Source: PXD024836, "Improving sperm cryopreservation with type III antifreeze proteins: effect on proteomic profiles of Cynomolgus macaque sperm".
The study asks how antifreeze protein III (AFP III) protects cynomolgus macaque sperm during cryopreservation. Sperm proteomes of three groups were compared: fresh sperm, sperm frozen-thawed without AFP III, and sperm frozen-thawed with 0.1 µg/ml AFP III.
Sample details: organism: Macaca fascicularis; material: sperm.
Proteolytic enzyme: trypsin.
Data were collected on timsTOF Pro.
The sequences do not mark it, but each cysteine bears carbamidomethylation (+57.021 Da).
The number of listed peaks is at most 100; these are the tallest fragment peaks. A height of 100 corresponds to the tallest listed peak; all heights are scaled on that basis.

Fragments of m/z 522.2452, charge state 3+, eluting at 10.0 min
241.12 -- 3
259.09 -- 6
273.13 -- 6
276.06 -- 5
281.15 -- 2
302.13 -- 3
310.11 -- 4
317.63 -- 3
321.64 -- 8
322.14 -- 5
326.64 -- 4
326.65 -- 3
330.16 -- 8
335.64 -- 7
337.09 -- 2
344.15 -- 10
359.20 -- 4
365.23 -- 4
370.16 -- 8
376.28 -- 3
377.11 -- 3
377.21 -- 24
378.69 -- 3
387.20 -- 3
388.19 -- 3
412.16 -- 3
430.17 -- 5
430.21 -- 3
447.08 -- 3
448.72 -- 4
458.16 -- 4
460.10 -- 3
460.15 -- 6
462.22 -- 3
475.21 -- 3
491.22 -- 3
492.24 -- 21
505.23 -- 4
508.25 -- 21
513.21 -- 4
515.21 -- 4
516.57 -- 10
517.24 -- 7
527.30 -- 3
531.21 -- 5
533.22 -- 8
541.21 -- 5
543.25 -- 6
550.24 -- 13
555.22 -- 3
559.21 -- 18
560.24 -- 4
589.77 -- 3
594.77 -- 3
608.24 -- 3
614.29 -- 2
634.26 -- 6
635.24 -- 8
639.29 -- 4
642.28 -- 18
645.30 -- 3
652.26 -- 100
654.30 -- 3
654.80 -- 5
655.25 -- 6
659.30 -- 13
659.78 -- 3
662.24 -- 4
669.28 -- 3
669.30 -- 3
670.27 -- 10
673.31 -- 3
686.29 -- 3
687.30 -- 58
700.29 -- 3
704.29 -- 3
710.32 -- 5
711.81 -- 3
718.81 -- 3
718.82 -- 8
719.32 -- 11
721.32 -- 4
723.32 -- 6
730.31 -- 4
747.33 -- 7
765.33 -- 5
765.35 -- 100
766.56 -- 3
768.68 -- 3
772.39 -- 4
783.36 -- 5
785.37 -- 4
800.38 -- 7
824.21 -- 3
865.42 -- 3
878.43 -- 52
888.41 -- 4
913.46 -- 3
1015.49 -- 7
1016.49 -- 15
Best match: KEEYHILCDTTR, 0.99
PTMs: only the fixed ones; Monoisotopic mass: 1563.7351 Da; Precursor neutral mass: 1563.714 Da; Order not shown by the fragments: T10-R12
Fragment assignments:
  377.21 y_3
  492.24 y_4
  652.26 y_5
  326.64 y_5^2
  765.35 y_6
  878.43 y_7
  1015.49 y_8
  508.25 y_8^2
  589.77 y_9^2
  654.30 y_10^2
  718.82 y_11^2
  550.24 b_4
  687.30 b_5
  344.15 b_5^2
  800.38 b_6
  913.46 b_7
  594.77 b_9^2
  359.20 y_3-H2O
  475.21 y_4-NH3
  634.26 y_5-H2O
  635.24 y_5-NH3
  317.63 y_5-H2O^2
  747.33 y_6-H2O
  645.30 y_10-H2O^2
  241.12 b_2-NH3
  370.16 b_3-NH3
  533.22 b_4-NH3
  669.30 b_5-H2O
  670.27 b_5-NH3
  335.64 b_5-NH3^2
  783.36 b_6-NH3
  448.72 b_7-NH3^2
  772.39 a_6
  516.57 prec-NH3^3
  259.09 EE internal
  276.06 CD internal
  377.11 CDT internal
  387.20 ILC internal
  543.25 EYHI internal
  559.21 EEYH internal
  654.80 y_10^2 M+1
  719.32 y_11^2 M+1